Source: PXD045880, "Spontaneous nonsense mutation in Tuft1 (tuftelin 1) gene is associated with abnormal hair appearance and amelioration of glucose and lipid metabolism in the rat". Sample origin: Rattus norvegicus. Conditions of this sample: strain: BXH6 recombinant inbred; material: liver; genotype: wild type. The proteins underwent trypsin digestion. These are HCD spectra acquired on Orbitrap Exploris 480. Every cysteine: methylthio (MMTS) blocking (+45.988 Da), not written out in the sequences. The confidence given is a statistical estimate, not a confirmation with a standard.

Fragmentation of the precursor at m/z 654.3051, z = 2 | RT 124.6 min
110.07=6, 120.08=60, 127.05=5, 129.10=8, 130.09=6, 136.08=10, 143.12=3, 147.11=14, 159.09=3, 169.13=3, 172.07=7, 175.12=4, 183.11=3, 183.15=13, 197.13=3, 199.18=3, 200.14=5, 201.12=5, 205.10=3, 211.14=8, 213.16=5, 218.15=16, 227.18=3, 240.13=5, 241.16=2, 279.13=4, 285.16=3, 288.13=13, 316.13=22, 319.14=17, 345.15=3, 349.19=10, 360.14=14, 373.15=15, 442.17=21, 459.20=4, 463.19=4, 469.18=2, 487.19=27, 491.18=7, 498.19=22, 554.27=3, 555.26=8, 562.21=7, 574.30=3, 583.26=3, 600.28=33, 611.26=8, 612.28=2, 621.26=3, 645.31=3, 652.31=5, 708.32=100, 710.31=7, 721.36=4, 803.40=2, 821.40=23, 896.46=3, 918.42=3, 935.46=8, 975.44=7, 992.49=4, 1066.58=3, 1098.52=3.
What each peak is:
| m/z | ion |
|---|---|
| 147.11 | y1 +K |
| 218.15 | y2 +A |
| 349.19 | y3 +M |
| 498.19 | y4 +C |
| 611.26 | y5 +I |
| 708.32 | y6 +P |
| 821.40 | y7 +L |
| 992.49 | y9 +GN |
| 316.13 | b3 +[Gln->pyro-Glu]-QGF |
| 373.15 | b4 +G |
| 487.19 | b5 +N |
| 600.28 | b6 +L |
| 129.10 | y1-H2O |
| 130.09 | y1-NH3 |
| 200.14 | y2-H2O |
| 201.12 | y2-NH3 |
| 918.42 | y8-NH3 |
| 975.44 | y9-NH3 |
| 469.18 | b5-H2O |
| 583.26 | b6-NH3 |
| 288.13 | a3 |
| 345.15 | a4 |
| 459.20 | a5 |
| 172.07 | int GN |
| 183.15 | int LP-CO |
| 205.10 | int GF |
| 211.14 | int LP |
| 285.16 | int GNL |
| 319.14 | int FGN |
| 360.14 | int PIC |
| 491.18 | int PICM |
| 120.08 | imm(F) |
Proposed peptides:
1. [Gln->pyro-Glu]-QGFGNLPICMAK (very high, 99%)
Error: +6.4 ppm
Matched intensity: 77%
Bond coverage: 9 of 11
Observed mass: 1306.596 Da
Order taken from the database: Q1-F3